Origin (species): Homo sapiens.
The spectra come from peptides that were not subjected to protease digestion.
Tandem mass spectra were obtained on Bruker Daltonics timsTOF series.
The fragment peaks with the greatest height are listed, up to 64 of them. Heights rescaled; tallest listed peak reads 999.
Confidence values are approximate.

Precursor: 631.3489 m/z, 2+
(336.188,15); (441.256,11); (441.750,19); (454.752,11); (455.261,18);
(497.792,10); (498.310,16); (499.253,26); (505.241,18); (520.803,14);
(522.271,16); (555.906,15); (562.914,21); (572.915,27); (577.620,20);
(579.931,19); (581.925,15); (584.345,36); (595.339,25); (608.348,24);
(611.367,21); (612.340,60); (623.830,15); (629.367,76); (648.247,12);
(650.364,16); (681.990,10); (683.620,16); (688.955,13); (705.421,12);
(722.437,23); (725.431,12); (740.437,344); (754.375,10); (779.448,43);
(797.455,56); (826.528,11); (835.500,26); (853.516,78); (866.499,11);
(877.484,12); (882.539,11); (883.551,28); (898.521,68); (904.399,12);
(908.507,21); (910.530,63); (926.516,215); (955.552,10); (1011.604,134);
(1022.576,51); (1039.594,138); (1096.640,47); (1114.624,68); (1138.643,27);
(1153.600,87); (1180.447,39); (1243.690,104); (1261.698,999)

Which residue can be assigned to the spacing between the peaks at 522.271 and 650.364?
That is a gap of 128.093, so it matches lysine (K) (residue mass 128.095).

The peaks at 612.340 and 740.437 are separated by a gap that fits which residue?
Difference 128.097, in line with lysine (K) (residue mass 128.095).

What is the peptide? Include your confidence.
1) EVRNLKWLGF, probability 99%

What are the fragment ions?
- 336.188: y3
- 522.271: y4
- 650.364: y5
- 877.484: y7
- 499.253: b4
- 612.340: b5
- 740.437: b6
- 926.516: b7
- 1039.594: b8
- 722.437: b6-H2O
- 908.507: b7-H2O
- 454.752: b7-H2O++
- 1022.576: b8-NH3
- 584.345: a5
- 898.521: a7
- 1011.604: a8
- 1261.698: precursor

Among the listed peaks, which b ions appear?
b4, b5, b6, b7 and b8.

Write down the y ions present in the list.
y3, y4, y5 and y7.